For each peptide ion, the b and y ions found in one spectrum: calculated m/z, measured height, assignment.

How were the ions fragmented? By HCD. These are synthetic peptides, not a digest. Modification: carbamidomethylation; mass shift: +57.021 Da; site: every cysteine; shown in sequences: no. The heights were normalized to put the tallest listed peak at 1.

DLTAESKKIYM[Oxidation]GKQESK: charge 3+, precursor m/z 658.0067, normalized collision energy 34
(147.1128 | 0.56) [y(1)]
(229.1183 | 1.00) [b(2)]
(234.1448 | 0.66) [y(2)]
(330.1660 | 0.38) [b(3)]
(363.1874 | 0.15) [y(3)]
(401.2031 | 0.07) [b(4)]
(412.2025 | 0.04) [y(7)++]
(491.2460 | 0.22) [y(4)]
(493.7342 | 0.06) [y(8)++]
(614.3237 | 0.17) [y(10)++]
(619.3409 | 0.10) [y(5)]
(648.8289 | 0.10) [b(11)++]
(676.3624 | 0.36) [y(6)]
(678.3712 | 0.16) [y(11)++]
(721.8872 | 0.35) [y(12)++]
(741.3871 | 0.08) [b(13)++]
(786.4085 | 0.32) [y(13)++]
(805.4163 | 0.07) [b(14)++]
(821.9271 | 0.51) [y(14)++]
(823.3978 | 0.18) [y(7)]
(872.4509 | 0.62) [y(15)++]
(873.4677 | 0.23) [b(8)]
(986.4612 | 0.22) [y(8)]
(1099.5452 | 0.21) [y(9)]
(1227.6401 | 0.10) [y(10)]

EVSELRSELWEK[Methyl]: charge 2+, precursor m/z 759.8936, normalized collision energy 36
(161.1284 | 1.00) [y(1)]
(229.1183 | 0.21) [b(2)]
(290.1711 | 0.69) [y(2)]
(476.2504 | 0.38) [y(3)]
(537.8007 | 0.59) [y(8)++]
(589.3344 | 0.28) [y(4)]
(645.8381 | 0.24) [y(10)++]
(695.3723 | 0.50) [y(11)++]
(805.4091 | 0.39) [y(6)]
(930.4527 | 0.58) [b(8)]
(1043.5367 | 0.67) [b(9)]
(1229.6161 | 0.53) [b(10)]
(1290.6688 | 0.38) [y(10)]
(1358.6587 | 0.50) [b(11)]

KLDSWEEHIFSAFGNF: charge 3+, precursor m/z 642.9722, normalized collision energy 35
(166.0863 | 1.00) [y(1)]
(242.1863 | 0.06) [b(2)]
(280.1292 | 0.13) [y(2)]
(337.1506 | 0.03) [y(3)]
(357.2133 | 0.10) [b(3)]
(380.1872 | 0.03) [b(6)++]
(444.2453 | 0.02) [b(4)]
(484.2191 | 0.02) [y(4)]
(513.2380 | 0.89) [b(8)++]
(569.7800 | 0.43) [b(9)++]
(630.3246 | 0.04) [b(5)]
(643.3142 | 0.34) [b(10)++]
(686.8303 | 0.33) [b(11)++]
(722.3488 | 0.36) [b(12)++]
(759.3672 | 0.05) [b(6)]
(795.8830 | 0.06) [b(13)++]
(824.3937 | 0.08) [b(14)++]
(881.4152 | 0.05) [b(15)++]
(888.4098 | 0.10) [b(7)]
(1025.4686 | 0.15) [b(8)]
(1138.5527 | 0.07) [b(9)]
(1285.6212 | 0.01) [b(10)]